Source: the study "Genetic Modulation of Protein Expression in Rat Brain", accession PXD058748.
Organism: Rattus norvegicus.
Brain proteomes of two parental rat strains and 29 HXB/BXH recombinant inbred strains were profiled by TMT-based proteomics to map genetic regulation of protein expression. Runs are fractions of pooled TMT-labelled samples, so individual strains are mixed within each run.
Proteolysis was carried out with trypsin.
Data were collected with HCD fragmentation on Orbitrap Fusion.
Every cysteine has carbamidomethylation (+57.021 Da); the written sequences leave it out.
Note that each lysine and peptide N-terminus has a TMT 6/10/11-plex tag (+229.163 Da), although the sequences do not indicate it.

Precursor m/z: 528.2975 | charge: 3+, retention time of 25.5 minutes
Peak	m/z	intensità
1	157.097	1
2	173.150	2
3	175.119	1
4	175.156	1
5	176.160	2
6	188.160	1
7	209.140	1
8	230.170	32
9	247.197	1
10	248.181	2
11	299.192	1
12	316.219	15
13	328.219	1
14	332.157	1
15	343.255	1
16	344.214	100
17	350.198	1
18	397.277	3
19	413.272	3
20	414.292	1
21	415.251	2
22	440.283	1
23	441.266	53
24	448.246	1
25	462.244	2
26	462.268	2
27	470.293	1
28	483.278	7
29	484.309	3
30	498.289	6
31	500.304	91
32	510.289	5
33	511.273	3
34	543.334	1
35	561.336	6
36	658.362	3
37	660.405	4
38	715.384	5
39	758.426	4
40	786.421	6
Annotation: y1 +R (175.12), y4 +ISS (462.27), y5 +V (561.34), y6 +V (660.41), b1 +L (343.26), b2 +A (414.29), b3 +E (543.33), b4 +D (658.36), b5 +G (715.38), b6 +A (786.42), b7^2 +H (462.24), y3-NH3 (332.16), a6 (758.43), cleaved tag (230.17)
Candidate peptides:
1) LAEDGAHVVISSR (probable)
Molecular formula: C65[13C]4H116N19[15N]O22
Backbone bonds with an ion: 10 of 12
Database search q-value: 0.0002
Protein: Dehydrogenase/reductase SDR family member 4 (Dhrs4, Q8VID1)
Position in protein: 53-65
Measured neutral mass: 1581.871 Da